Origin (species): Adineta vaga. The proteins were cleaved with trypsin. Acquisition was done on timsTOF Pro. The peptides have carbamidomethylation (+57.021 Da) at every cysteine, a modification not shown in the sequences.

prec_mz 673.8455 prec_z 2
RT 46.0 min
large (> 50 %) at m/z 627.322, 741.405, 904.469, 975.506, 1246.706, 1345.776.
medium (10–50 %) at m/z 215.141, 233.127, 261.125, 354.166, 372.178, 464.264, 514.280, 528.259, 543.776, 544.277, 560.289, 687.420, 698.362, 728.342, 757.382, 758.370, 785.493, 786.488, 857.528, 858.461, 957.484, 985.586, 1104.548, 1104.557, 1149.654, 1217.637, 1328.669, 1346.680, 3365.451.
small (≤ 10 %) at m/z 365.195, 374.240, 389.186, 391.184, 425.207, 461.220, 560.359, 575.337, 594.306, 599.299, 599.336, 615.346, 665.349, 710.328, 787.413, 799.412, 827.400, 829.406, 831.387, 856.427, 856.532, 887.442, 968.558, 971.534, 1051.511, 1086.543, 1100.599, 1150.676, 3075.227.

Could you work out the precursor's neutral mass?
1345.676 Da, where the mass equals 2 times (m/z − 1.00728).

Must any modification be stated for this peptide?
No.

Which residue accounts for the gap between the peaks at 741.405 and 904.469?
Delta = 163.064; match: tyrosine (Y) (residue mass 163.063).

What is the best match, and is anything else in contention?
ELEAYINHVMK, secure

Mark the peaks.
a2 215.141
y2-NH3 261.125
b3-H2O 354.166
int. INH 365.195
b3 372.178
int. INHV 464.264
y4 514.280
int. YINH 528.259
y9-H2O^2 543.776
y9-H2O^2 isotope 544.277
y6 741.405
y7-NH3 887.442
y7 904.469
y8 975.506
b9-H2O 1051.511
y9-H2O 1086.543
y9 1104.548
y10 1217.637
p 1346.680

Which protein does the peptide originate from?
Uncharacterized protein (EDS130_LOCUS23163, A0A814TFC7, Adineta ricciae), residues 715 to 725; the same sequence is also encoded elsewhere (other genes: 3).

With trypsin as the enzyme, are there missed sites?
No.